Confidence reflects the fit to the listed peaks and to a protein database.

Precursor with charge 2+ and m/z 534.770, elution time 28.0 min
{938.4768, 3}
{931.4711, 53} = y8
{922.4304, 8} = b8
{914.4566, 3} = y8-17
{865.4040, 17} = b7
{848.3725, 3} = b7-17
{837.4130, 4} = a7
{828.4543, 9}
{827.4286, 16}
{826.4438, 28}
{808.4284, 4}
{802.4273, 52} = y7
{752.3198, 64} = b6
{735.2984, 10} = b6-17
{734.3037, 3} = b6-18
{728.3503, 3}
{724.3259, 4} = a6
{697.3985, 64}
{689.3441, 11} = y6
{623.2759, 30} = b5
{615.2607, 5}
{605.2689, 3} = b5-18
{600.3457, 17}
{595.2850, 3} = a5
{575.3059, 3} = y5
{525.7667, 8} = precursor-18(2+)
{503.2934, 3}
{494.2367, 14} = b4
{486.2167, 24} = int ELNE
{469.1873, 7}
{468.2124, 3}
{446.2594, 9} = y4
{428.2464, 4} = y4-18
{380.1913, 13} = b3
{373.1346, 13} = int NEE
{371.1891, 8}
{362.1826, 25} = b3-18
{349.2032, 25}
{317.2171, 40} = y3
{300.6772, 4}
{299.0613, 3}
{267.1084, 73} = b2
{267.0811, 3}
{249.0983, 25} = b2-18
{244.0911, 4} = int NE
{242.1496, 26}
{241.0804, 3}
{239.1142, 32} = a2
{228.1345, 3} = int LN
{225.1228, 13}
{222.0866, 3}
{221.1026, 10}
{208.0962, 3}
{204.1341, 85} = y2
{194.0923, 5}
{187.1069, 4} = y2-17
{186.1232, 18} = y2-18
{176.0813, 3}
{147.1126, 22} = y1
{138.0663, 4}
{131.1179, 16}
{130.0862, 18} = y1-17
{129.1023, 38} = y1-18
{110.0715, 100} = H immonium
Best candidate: HELNEEIGK
ID confidence: 99%
PTMs: none | Elemental formula: C45H73N13O17 | Matched intensity: 75% | Bonds covered: 8 of 8 | Residues whose order the peaks leave open: none

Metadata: Taxon: Homo sapiens. Acquired with HCD fragmentation.